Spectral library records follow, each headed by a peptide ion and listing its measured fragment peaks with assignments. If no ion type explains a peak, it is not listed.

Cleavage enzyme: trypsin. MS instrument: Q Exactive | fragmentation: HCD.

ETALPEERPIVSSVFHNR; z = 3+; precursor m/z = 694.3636
157.1332 [0.02] = AL-CO internal,
173.0917 [0.01] = TA internal,
175.1186 [0.06] = y1,
185.1281 [0.01] = AL internal,
199.1074 [0.01] = PE-CO internal,
203.1022 [0.04] = a2,
213.0866 [0.17] = b2-H2O,
227.1023 [0.02] = PE internal,
231.0971 [0.05] = b2,
272.1346 [0.01] = y2-NH3,
284.1235 [0.25] = b3-H2O,
287.1478 [0.01] = y4^2,
289.1616 [0.02] = y2,
302.1340 [0.18] = b3,
387.2228 [0.03] = a4,
397.2077 [0.01] = b4-H2O,
409.1937 [0.01] = y3-NH3,
415.2184 [0.01] = b4,
423.7145 [0.01] = y7^2,
426.2202 [0.03] = y3,
512.2454 [0.05] = PEER internal,
573.2892 [0.05] = y4,
656.3660 [0.04] = y11^2,
656.8680 [0.04] = y11^2 M+1,
672.3564 [0.02] = y5,
712.3814 [0.02] = y12-NH3^2,
720.8875 [0.14] = y12^2,
759.3843 [0.02] = y6,
785.4096 [0.04] = y13^2,
824.9297 [0.03] = y14-H2O^2,
825.4253 [0.10] = y14-NH3^2,
833.9351 [1.00] = y14^2,
846.4189 [0.05] = y7,
890.4769 [0.09] = y15^2,
917.4855 [0.01] = y16-NH3^2,
925.9960 [0.12] = y16^2,
926.4974 [0.16] = y16^2 M+1,
945.4888 [0.02] = y8,
976.5192 [0.01] = y17^2,
1155.6260 [0.08] = y10
Confidence: confident

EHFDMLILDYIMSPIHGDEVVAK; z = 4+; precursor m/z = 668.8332
185.0918 [0.03] = SP internal,
199.1802 [0.12] = LI-CO internal,
200.1389 [0.06] = y2-H2O,
201.1230 [0.09] = y2-NH3,
211.1437 [0.05] = PI internal,
217.1367 [0.09] = ML-CO internal,
218.1495 [0.26] = y2,
219.0793 [0.05] = MS internal,
227.1750 [0.07] = LI internal,
229.1179 [0.19] = LD internal,
245.1313 [0.06] = ML internal,
249.0978 [0.10] = b2-H2O,
249.1592 [0.19] = YI-CO internal,
251.1022 [0.24] = DY-CO internal,
267.1083 [0.14] = b2,
277.1540 [0.09] = YI internal,
279.0972 [0.23] = DY internal,
285.1338 [0.04] = HF internal,
317.2179 [0.11] = y3,
342.2015 [0.07] = ILD internal,
348.2033 [0.04] = PIH internal,
392.1807 [0.24] = LDY internal,
396.1661 [0.04] = b3-H2O,
400.1614 [0.05] = HFD internal,
414.1765 [0.09] = b3,
416.2859 [0.03] = y4,
427.7215 [0.24] = y8^2,
443.7082 [0.03] = b7^2,
511.1929 [0.24] = b4-H2O,
523.2210 [0.03] = DYIM internal,
529.2036 [0.17] = b4,
531.2021 [0.04] = HFDM internal,
532.7900 [0.39] = y10^2,
545.3295 [0.04] = y5,
576.3074 [0.33] = y11^2,
632.2505 [0.06] = a5,
632.8219 [0.05] = y12-H2O^2,
641.8260 [0.34] = y12^2,
642.2382 [0.11] = b5-H2O,
649.2928 [0.05] = PIHGDE internal,
660.2437 [0.40] = b5,
698.3676 [0.17] = y13^2,
717.3768 [0.27] = y7,
745.3308 [0.14] = a6,
755.3167 [0.10] = b6-H2O,
773.3270 [1.00] = b6,
779.8988 [0.13] = y14^2,
837.4128 [0.16] = y15^2,
854.4374 [0.27] = y8,
858.4142 [0.04] = a7,
868.3994 [0.03] = b7-H2O,
886.4108 [0.46] = b7,
893.9534 [0.04] = y16^2,
894.4596 [0.06] = y16^2 M+1,
967.5195 [0.05] = y9,
999.4962 [0.04] = b8,
1064.5726 [0.28] = y10,
1096.5142 [0.03] = b9-H2O,
1114.5228 [0.16] = b9,
1151.6041 [0.17] = y11,
1277.5836 [0.05] = b10,
1282.6440 [0.16] = y12
Confidence: confident

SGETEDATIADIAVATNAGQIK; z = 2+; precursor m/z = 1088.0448
186.0873 [0.06] = NA internal,
187.0713 [0.07] = GE internal,
203.1026 [0.03] = ET-CO internal,
213.0869 [0.11] = ET-H2O internal,
231.0975 [0.16] = ET internal,
245.0768 [0.03] = ED internal,
256.0929 [0.03] = b3-H2O,
257.1243 [0.04] = AGQ internal,
260.1968 [0.09] = y2,
270.1083 [0.11] = GET-H2O internal,
274.1033 [0.19] = b3,
287.1353 [0.03] = ATN internal,
288.1189 [0.10] = GET internal,
300.1552 [0.06] = IAD internal,
316.1139 [0.03] = EDA internal,
346.1245 [0.17] = TED internal,
357.1404 [0.14] = b4-H2O,
358.1715 [0.04] = ATNA internal,
370.2446 [0.03] = y3-H2O,
371.1670 [0.03] = NAGQ internal,
371.1925 [0.05] = ADIA internal,
371.2282 [0.04] = y3-NH3,
375.1509 [0.13] = b4,
388.2556 [0.04] = y3,
401.2035 [0.03] = DATI internal,
417.1615 [0.09] = GETE internal,
445.2770 [0.25] = y4,
486.1834 [0.18] = b5-H2O,
504.1938 [0.12] = b5,
516.3145 [0.20] = y5,
601.2103 [0.15] = b6-H2O,
613.3310 [0.05] = y6-NH3,
619.2205 [0.15] = b6,
630.3569 [0.20] = y6,
662.2626 [0.03] = a7,
672.2468 [0.18] = b7-H2O,
690.2576 [0.14] = b7,
731.4043 [0.36] = y7,
773.2944 [0.42] = b8-H2O,
784.4306 [0.03] = y8-H2O,
785.4164 [0.04] = y8-NH3,
791.3053 [0.14] = b8,
802.4413 [0.67] = y8,
886.3787 [0.22] = b9-H2O,
901.5104 [0.37] = y9,
904.3901 [0.06] = b9,
957.4153 [0.06] = b10-H2O,
972.5471 [0.60] = y10,
975.4271 [0.04] = b10,
1072.4425 [0.04] = b11-H2O,
1085.6317 [0.26] = y11,
1090.4530 [0.07] = b11,
1183.6393 [0.03] = y12-NH3,
1200.6586 [0.44] = y12,
1253.6858 [0.04] = y13-H2O,
1254.6730 [0.05] = y13-NH3,
1271.6960 [1.00] = y13,
1384.7806 [0.40] = y14,
1485.8278 [0.35] = y15,
1556.8643 [0.13] = y16,
1671.8914 [0.13] = y17,
1800.9331 [0.03] = y18
Confidence: confident

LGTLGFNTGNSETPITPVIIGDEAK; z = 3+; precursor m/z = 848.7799
181.0968 [0.05] = TP-H2O internal,
183.1490 [0.50] = PI-CO internal,
187.1438 [0.11] = TL-CO internal,
197.1283 [0.32] = PV internal,
199.1075 [0.08] = TP internal,
200.1392 [0.07] = y2-H2O,
201.1232 [0.12] = y2-NH3,
211.1439 [0.33] = PI internal,
215.1388 [0.19] = TL internal,
216.0976 [0.06] = NT internal,
218.1497 [0.11] = y2,
254.1495 [0.19] = b3-H2O,
272.1600 [0.21] = b3,
280.1649 [0.06] = TPV-H2O internal,
284.1963 [0.05] = IIG internal,
294.1809 [0.10] = TPI-H2O internal,
298.1757 [0.15] = TPV internal,
310.2120 [0.18] = PVI internal,
312.1914 [0.44] = TPI internal,
329.1815 [0.09] = y3-H2O,
331.1241 [0.05] = NSE internal,
347.1924 [0.06] = y3,
367.2334 [0.07] = b4-H2O,
373.1338 [0.06] = GDEA internal,
373.2076 [0.07] = y7^2,
411.2601 [0.09] = ITPV internal,
423.2960 [0.06] = PVII internal,
424.2560 [0.06] = b5-H2O,
462.2195 [0.06] = y4,
471.2686 [0.13] = y9^2,
508.3133 [0.05] = PITPV internal,
519.2407 [0.37] = y5,
521.7928 [0.08] = y10^2,
571.3240 [0.12] = b6-H2O,
589.3349 [0.06] = b6,
595.3449 [0.06] = PVIIGD internal,
621.3970 [0.05] = PITPVI internal,
626.8604 [0.08] = y12^2,
632.3248 [0.42] = y6,
745.4080 [0.36] = y7,
786.4168 [0.04] = b8-H2O,
787.3962 [0.05] = b8-NH3,
844.4839 [0.10] = y8,
941.5320 [1.00] = y9,
1042.5771 [0.46] = y10,
1045.4995 [0.06] = b11-NH3,
1155.6636 [0.11] = y11,
1173.5505 [0.05] = b12-H2O,
1191.5621 [0.06] = b12,
1252.7148 [0.39] = y12,
1274.5999 [0.11] = b13-H2O,
1292.6127 [0.09] = b13
Confidence: confident

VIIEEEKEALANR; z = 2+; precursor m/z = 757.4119
112.0870 [0.02] = imm. R-NH3,
158.0919 [0.03] = y1-NH3,
175.1185 [0.20] = y1,
185.1645 [0.81] = a2,
199.1800 [0.08] = II-CO internal,
213.1593 [1.00] = b2,
215.1386 [0.14] = IE-CO internal,
227.1748 [0.05] = II internal,
231.0970 [0.02] = EE-CO internal,
240.1336 [0.08] = EK-H2O internal,
241.0814 [0.04] = EE-H2O internal,
243.1333 [0.22] = IE internal,
258.1443 [0.03] = EK internal,
259.0918 [0.08] = EE internal,
272.1349 [0.04] = y2-NH3,
326.2430 [0.14] = b3,
356.2172 [0.03] = IIE internal,
360.1981 [0.15] = y3,
372.1751 [0.11] = IEE internal,
388.1339 [0.04] = EEE internal,
401.2310 [0.05] = y7^2,
427.2912 [0.02] = a4,
442.2656 [0.03] = KEAL internal,
455.2859 [0.06] = b4,
456.7489 [0.03] = y8-H2O^2,
465.7528 [0.06] = y8^2,
473.2815 [0.11] = y4,
485.2593 [0.02] = IIEE internal,
501.2186 [0.04] = IEEE internal,
530.2736 [0.06] = y9^2,
544.3192 [0.28] = y5,
584.3259 [0.03] = b5,
585.7908 [0.08] = y10-H2O^2,
594.7948 [0.17] = y10^2,
642.3318 [0.03] = y11-H2O^2,
642.8246 [0.03] = y11-NH3^2,
651.3370 [0.51] = y11^2,
656.3322 [0.02] = y6-NH3,
673.3611 [0.32] = y6,
707.8788 [0.12] = y12^2,
713.3712 [0.03] = b6,
748.4078 [0.05] = precursor-H2O^2,
801.4554 [0.28] = y7,
912.4869 [0.03] = y8-H2O,
913.4751 [0.02] = y8-NH3,
930.4980 [0.29] = y8,
970.5111 [0.03] = b8,
1041.5364 [0.05] = b9,
1059.5405 [0.35] = y9,
1170.5747 [0.07] = y10-H2O,
1188.5830 [0.44] = y10,
1301.6678 [0.38] = y11
Confidence: confident

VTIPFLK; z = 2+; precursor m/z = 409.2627
70.0657 [0.10] = imm. P,
72.0814 [1.00] = imm. V,
74.0606 [0.03] = imm. T,
84.0812 [0.04] = imm. K-NH3,
86.0969 [0.50] = imm. L/I,
120.0808 [0.05] = imm. F,
129.1022 [0.07] = y1-H2O,
130.0861 [0.03] = y1-NH3,
147.1127 [0.06] = y1,
173.1283 [0.22] = a2,
183.1127 [0.08] = b2-H2O,
183.1491 [0.01] = IP-CO internal,
187.1440 [0.04] = TI-CO internal,
197.1284 [0.01] = TI-H2O internal,
201.1231 [0.17] = b2,
211.1441 [0.03] = IP internal,
215.1387 [0.02] = TI internal,
217.1331 [0.06] = PF-CO internal,
242.1860 [0.02] = y2-H2O,
245.1280 [0.15] = PF internal,
252.6626 [0.02] = y4^2,
260.1963 [0.13] = y2,
296.1963 [0.02] = b3-H2O,
358.2119 [0.11] = IPF internal,
407.2641 [0.04] = y3,
486.3067 [0.01] = y4-H2O,
504.3173 [0.35] = y4,
617.4008 [0.08] = y5,
718.4489 [0.05] = y6
Confidence: confident